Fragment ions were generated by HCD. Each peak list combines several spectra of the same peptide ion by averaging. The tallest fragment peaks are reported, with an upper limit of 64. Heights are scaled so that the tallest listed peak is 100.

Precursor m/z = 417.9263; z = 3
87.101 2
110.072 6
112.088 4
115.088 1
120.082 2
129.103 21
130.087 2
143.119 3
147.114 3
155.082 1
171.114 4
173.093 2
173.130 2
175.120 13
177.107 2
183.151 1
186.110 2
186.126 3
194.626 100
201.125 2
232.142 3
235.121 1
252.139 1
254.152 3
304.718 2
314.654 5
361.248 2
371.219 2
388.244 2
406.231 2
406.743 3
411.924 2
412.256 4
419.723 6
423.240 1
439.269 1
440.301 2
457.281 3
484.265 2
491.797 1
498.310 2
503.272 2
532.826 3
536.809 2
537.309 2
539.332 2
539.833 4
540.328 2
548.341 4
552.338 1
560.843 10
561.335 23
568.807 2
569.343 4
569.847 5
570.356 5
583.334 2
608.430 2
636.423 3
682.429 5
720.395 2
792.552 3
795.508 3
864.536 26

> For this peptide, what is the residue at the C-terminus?
R = arginine.

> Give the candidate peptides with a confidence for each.
IGIRPVIDGRR
Confidence in the match: 99%

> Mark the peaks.
112.088 -> Imm-R-NH3, 143.119 -> a2+, 171.114 -> b2+, 175.120 -> y1+, 186.110 -> y3-NH3++, 194.626 -> y3++, 252.139 -> y4++, 371.219 -> y3-NH3+, 388.244 -> y3+, 406.743 -> y7++, 411.924 -> p-H2O+++, 412.256 -> p-NH3+++, 440.301 -> b4+, 503.272 -> y4+, 532.826 -> y9-NH3++, 539.332 -> b10++, 560.843 -> y10-H2O++, 561.335 -> y10-NH3++, 569.847 -> y10++, 570.356 -> y10++ M+1, 608.430 -> a6+, 636.423 -> b6+, 864.536 -> b8+